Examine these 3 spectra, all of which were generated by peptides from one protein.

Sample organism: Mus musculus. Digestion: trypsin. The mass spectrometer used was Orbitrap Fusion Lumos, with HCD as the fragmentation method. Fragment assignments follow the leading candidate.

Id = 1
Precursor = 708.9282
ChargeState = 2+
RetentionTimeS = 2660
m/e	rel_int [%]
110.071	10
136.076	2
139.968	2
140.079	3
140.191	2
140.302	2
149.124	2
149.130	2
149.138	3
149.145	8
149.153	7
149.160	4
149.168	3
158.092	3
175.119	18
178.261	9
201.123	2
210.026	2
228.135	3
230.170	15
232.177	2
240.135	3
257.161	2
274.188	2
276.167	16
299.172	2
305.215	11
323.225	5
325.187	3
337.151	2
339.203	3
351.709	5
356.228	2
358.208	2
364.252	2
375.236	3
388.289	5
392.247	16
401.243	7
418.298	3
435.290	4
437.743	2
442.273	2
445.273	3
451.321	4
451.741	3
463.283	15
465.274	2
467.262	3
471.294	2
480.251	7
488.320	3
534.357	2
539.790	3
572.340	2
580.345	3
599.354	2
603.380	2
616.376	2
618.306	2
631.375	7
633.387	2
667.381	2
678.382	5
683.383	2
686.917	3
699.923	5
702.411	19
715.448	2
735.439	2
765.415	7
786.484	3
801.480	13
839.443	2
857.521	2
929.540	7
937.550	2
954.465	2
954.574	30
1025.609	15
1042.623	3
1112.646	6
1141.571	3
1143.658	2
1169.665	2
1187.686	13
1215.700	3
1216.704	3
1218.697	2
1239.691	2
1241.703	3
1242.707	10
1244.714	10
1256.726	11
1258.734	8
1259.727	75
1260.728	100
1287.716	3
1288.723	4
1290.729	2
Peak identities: y1 +R at 175.119; y2 +V at 274.188; y3 +T at 375.236; y4 +L at 488.320; y5 +Q at 616.376; y6 +V at 715.448; y7 +A at 786.484; y8 +A at 857.521; y9 +P at 954.574; y10 +A at 1025.609; b1 +[+304.2071]-S at 392.247; b2 +A at 463.283; b4 +PA at 631.375; b5 +A at 702.411; b6 +V at 801.480; b7 +Q at 929.540; b8 +L at 1042.623; y1-NH3 at 158.092; y2-NH3 at 257.161; y3-NH3 at 358.208; y4-NH3 at 471.294; y5-NH3 at 599.354; y9-NH3 at 937.550; b2-H2O at 445.273; a1 at 364.252; a2 at 435.290; a4 at 603.380; prec-H2O^2 at 699.923; int. APA at 240.135; int. AVQ at 299.172; int. PAAV at 339.203; int. PAAVQ at 467.262; int. PAAVQL at 580.345; whole tag at 305.215
Rank 1: [+304.2071]-SAPAAVQLTVR (near certain, 99%)

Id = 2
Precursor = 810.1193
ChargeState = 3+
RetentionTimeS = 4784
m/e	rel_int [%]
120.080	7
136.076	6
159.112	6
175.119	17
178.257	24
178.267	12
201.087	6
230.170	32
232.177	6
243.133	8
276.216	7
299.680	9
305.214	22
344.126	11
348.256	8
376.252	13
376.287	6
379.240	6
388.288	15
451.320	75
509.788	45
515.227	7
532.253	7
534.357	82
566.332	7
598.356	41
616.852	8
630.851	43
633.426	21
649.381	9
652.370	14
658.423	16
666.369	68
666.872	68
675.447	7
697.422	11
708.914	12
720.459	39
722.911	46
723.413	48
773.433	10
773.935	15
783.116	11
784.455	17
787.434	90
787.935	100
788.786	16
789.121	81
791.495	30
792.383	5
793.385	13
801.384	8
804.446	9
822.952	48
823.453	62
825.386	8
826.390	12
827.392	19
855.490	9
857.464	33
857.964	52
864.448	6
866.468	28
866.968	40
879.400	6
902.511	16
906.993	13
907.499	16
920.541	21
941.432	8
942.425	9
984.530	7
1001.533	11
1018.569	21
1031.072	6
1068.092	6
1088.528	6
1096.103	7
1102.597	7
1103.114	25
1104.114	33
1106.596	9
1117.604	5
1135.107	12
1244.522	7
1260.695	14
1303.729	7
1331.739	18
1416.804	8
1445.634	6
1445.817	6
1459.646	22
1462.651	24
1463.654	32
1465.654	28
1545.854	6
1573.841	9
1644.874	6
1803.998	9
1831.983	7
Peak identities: y1 +K[+304.2071] at 451.320; y2 +M[+15.9949] at 598.356; y2^2 at 299.680; y3 +V at 697.422; y4 +S at 784.455; y5 +A at 855.490; y6 +E at 984.530; b3 +[+304.2071]-TIR at 675.447; b6 +PMD at 1018.569; b6^2 at 509.788; b7^2 +I at 566.332; b8 +E at 1260.695; b8^2 at 630.851; b9 +A at 1331.739; b9^2 at 666.369; b10^2 +I at 722.911; b11^2 +E at 787.434; b12^2 +A at 822.952; b13^2 +S at 866.468; y2-CH4SO at 534.357; y3-CH4SO at 633.426; y4-CH4SO at 720.459; y5-CH4SO at 791.495; y6-CH4SO at 920.541; b3-NH3 at 658.423; b6-NH3 at 1001.533; b13-H2O^2 at 857.464; b14-H2O^2 at 906.993; a9 at 1303.729; prec-CH4SO^3 at 788.786; prec-NH3^3 at 804.446; int. PMD at 344.126; whole tag at 305.214; b9^2 isotope at 666.872; b10^2 isotope at 723.413; b11^2 isotope at 787.935; b12^2 isotope at 823.453; b13-H2O^2 isotope at 857.964; b13^2 isotope at 866.968; b14-H2O^2 isotope at 907.499
Rank 1: [+304.2071]-TIRPMDIEAIEASVM[+15.9949]K[+304.2071] (near certain, 99%)

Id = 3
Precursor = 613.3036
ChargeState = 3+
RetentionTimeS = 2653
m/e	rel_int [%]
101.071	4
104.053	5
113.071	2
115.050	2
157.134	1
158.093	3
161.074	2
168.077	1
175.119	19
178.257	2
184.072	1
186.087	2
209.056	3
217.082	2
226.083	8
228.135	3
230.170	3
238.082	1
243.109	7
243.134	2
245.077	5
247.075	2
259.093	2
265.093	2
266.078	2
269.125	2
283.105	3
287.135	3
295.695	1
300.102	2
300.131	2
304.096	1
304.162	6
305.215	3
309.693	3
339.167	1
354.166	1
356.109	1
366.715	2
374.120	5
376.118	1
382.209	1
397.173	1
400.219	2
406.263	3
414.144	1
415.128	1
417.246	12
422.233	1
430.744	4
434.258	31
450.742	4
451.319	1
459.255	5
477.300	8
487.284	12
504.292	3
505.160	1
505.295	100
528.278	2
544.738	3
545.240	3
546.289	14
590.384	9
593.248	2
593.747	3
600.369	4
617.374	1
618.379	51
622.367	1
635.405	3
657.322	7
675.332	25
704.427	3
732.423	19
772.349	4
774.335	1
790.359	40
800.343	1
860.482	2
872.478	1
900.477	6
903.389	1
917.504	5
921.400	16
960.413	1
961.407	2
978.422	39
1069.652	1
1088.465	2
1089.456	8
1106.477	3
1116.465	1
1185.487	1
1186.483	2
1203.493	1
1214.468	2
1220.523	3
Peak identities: y1 +R at 175.119; y2 +E at 304.162; y3 +L at 417.246; y4 +E at 546.289; y5 +E at 675.332; y6 +D at 790.359; y7 +M at 921.400; y8 +G at 978.422; y9 +Q at 1106.477; y10 +N at 1220.523; b1 +[+304.2071]-E at 434.258; b2 +A at 505.295; b3 +I at 618.379; b4 +N at 732.423; b5 +Q at 860.482; b6 +G at 917.504; y1-NH3 at 158.093; y2-NH3 at 287.135; y3-NH3 at 400.219; y4-H2O at 528.278; y5-H2O at 657.322; y6-H2O at 772.349; y7-H2O at 903.389; y8-H2O at 960.413; y9-H2O at 1088.465; y9-NH3 at 1089.456; y9-H2O^2 at 544.738; y10-NH3 at 1203.493; b2-H2O at 487.284; b3-H2O at 600.369; b6-NH3 at 900.477; a1 at 406.263; a2 at 477.300; a3 at 590.384; a4 at 704.427; int. QG at 186.087; int. DE-CO at 217.082; int. IN at 228.135; int. NQ at 243.109; int. EL at 243.134; int. DE at 245.077; int. MD at 247.075; int. EE at 259.093; int. NQG at 300.131; int. GMD at 304.096; int. DEE-H2O at 356.109; int. DEE at 374.120; int. MDE at 376.118; int. MDEE at 505.160; imm. Q at 101.071; imm. M at 104.053; whole tag at 305.215; y9-H2O^2 isotope at 545.240
Rank 1: [+304.2071]-EAINQGMDEELER (near certain, 99%)

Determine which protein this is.
Pyruvate dehydrogenase E1 component subunit beta, mitochondrial (Pdhb, Q9D051).

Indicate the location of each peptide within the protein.
SAPAAVQLTVR (26-36), EAINQGMDEELER (37-49), TIRPMDIEAIEASVMK (270-285).

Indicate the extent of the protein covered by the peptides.
The sequence coverage is 40 of 359 residues, equal to 11%.